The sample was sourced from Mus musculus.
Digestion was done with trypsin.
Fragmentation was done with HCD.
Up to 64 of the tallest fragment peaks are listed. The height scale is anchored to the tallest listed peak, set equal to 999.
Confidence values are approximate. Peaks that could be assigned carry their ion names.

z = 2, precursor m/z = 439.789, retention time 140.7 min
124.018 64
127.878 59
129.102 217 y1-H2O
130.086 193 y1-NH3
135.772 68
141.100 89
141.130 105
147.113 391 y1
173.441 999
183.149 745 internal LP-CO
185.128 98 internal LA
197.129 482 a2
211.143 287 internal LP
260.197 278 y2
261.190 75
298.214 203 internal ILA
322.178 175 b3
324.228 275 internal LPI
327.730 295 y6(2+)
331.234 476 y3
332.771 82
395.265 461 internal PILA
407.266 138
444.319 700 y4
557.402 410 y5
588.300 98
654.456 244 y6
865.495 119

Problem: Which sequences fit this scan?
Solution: (pyro)-QLPILALK
P(correct): 99%

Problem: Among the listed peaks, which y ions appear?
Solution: y1, y2, y3, y4, y5 and y6.

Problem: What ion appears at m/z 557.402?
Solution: The identity of the m/z 557.402 peak is y5: the last 5 residues (ILALK), charge 1+.